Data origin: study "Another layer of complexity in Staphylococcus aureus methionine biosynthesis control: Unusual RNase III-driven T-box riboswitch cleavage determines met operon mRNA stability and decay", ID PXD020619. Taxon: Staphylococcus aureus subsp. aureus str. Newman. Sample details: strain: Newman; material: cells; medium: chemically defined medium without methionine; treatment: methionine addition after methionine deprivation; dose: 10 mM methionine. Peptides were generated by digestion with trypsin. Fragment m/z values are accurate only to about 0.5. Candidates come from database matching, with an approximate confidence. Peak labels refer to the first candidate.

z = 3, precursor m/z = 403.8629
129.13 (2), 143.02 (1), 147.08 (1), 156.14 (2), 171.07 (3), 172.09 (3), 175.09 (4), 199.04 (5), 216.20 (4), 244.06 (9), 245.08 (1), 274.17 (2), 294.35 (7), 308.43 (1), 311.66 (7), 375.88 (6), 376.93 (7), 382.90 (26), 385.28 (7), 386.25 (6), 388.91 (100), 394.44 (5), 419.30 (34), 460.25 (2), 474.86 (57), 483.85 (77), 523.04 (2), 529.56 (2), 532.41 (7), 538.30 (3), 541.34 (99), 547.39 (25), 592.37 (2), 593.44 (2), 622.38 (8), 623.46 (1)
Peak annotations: 216.20 (a2), 244.06 (b2), 311.66 (y5 2+), 375.88 (y6 2+), 419.30 (y7 2+), 474.86 (y8-H2O 2+ or y4), 483.85 (y8 2+), 541.34 (y9 2+), 622.38 (y5), 623.46 (y5 isotope)
Putative IDs:
1) (+57.02)-ADESKFEQAK: fairly confident
Modifications: carbamidomethylation on the N-terminus; Formula: C51H80N14O20; Theoretical neutral mass: 1208.5673 Da; Precursor error: -0.4 ppm; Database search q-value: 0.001; Source protein: UPF0337 protein SAV0840 (SAV0840, Q99VG5); Position in protein: 2-11; Taxon: Staphylococcus aureus; Order not fixed by the main ion series: F6-K10